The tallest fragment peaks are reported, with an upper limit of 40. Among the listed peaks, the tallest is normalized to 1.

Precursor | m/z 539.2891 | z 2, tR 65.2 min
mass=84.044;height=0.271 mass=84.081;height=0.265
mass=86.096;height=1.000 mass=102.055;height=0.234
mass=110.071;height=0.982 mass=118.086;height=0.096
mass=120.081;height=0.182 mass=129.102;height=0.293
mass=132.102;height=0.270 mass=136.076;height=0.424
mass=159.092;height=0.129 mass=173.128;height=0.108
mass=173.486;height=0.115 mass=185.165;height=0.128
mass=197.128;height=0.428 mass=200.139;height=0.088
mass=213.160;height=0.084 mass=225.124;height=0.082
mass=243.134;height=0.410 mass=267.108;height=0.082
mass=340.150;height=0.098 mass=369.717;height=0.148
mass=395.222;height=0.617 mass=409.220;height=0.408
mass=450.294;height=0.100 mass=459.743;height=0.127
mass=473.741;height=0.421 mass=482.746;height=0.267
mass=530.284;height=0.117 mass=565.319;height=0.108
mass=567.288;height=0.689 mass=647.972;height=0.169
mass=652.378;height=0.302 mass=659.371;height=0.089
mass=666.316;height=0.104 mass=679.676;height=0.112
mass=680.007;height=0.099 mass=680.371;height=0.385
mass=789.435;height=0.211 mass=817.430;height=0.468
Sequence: [Gln->pyro-Glu]-QLDARLHEL (high)
Mods: cyclisation to pyroglutamate on the N-terminus | Calculated mass: 1076.5615 Da | Mass error: +2.0 ppm | Explained intensity: 65% | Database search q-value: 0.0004 | Protein's organism: Homo sapiens | Precursor neutral mass: 1076.564 Da | Order not shown by the fragments: Q1-L2, A4-R5
Annotation: 132.102 (y1), 369.717 (y6(2+)), 225.124 (b2), 340.150 (b3), 567.288 (b5), 680.371 (b6), 817.430 (b7), 409.220 (b7(2+)), 473.741 (b8(2+)), 243.134 (y2-H2O), 84.044 (a1), 197.128 (a2), 652.378 (a6), 789.435 (a7), 530.284 (p-H2O(2+)), 267.108 (int. HE), 86.096 (imm(L/I)), 102.055 (imm(E)), 110.071 (imm(H))

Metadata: The sample comes from Homo sapiens. The study characterises the HLA class I immunopeptidome of an Ewing sarcoma cell line expressing HLA-A*02:01 to find presented epitopes of the tumour-associated antigen LOXHD1. Cells were analysed before and after interferon gamma exposure, and the eluted peptides were fractionated into pools before LC-MS. Experimental condition: run type: fraction series; strain: SK-N-MC expressing HLA-A*02:01; material: cells; health: Ewing sarcoma; treatment: interferon gamma; dose: 100 IU/mL; time: 24 h; extract: HLA class I peptides (bb7.2 immunoprecipitation); fraction: 8. Note that the peptides were measured with no protease digestion. Mass spectrometer: Orbitrap Fusion. Fragmentation method: HCD.